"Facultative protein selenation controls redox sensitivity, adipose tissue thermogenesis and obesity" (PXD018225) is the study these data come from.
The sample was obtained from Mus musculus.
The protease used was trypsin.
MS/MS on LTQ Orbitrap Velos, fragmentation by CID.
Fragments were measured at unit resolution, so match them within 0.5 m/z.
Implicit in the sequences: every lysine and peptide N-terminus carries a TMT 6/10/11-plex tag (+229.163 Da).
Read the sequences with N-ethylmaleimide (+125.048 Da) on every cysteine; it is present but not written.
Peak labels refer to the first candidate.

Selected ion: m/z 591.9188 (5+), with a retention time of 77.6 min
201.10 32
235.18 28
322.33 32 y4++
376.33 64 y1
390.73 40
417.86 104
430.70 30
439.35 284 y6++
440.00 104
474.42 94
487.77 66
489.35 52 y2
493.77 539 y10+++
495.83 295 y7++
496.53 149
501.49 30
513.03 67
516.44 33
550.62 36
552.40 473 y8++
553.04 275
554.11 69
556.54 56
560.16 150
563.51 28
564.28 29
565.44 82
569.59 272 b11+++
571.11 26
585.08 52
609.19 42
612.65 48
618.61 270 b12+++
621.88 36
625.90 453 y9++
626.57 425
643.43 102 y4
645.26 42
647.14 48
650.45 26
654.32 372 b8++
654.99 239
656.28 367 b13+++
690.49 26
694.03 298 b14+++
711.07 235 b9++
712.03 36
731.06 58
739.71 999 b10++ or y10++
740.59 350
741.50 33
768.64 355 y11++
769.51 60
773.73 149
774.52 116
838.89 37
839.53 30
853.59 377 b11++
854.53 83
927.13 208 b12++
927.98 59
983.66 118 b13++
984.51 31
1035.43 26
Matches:
1. HIHNCFSNLGCFLLPHPGLK - 0.99
PTMs: only the fixed ones
Formula: C131[13C]8H209N33[15N]2O32S2
Error: +4.1 ppm
Explained intensity: 63%
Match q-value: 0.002
Taxon: Mus musculus
Neutral mass: 2954.558 Da
Order taken from the database: H1-N8, P15-H16, P17-G18